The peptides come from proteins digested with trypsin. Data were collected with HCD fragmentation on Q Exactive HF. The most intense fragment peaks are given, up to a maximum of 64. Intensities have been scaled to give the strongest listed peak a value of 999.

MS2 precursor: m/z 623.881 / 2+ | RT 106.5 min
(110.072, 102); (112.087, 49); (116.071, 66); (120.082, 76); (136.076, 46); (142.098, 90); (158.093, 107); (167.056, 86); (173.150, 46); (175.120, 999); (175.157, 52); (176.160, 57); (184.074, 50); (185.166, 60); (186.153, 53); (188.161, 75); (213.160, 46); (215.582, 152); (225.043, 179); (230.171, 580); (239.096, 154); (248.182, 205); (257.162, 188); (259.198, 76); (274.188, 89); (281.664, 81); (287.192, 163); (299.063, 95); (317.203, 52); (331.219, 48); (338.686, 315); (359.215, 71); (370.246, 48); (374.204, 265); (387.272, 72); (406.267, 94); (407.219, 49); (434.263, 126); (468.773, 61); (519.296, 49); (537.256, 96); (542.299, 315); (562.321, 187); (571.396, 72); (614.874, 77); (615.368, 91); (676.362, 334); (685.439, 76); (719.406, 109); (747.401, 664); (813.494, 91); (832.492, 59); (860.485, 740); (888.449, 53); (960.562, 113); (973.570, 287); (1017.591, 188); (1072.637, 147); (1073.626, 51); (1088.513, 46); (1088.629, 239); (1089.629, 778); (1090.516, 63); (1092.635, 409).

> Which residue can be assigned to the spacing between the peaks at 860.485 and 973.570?
Peak-to-peak difference 113.085; matches leucine or isoleucine (L/I), residue mass 113.084.

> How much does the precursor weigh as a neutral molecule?
The neutral mass is 1245.747 Da, from (m/z − 1.00728) × 2.

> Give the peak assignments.
imm(R-NH3) 112.087, imm(F) 120.082, y1-NH3 158.093, y1 175.120, int. IV-CO 185.166, int. IV 213.160, intact tag 230.171, y2-NH3 257.162, a1 259.198, y2 274.188, b1 287.192, y3-NH3 370.246, y3 387.272, a2 406.267, b2 434.263, b3 562.321, y5 571.396, precursor-H2O++ 614.874, precursor-NH3++ 615.368, b4 676.362, y6 685.439, a5 719.406, b5 747.401, y7 813.494, a6 832.492, b6 860.485, y8 960.562, b7 973.570, b8 1072.637

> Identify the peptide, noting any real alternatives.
{"[TMT6plex]-GFQNALIVR": 0.99}

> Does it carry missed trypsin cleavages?
Zero missed sites.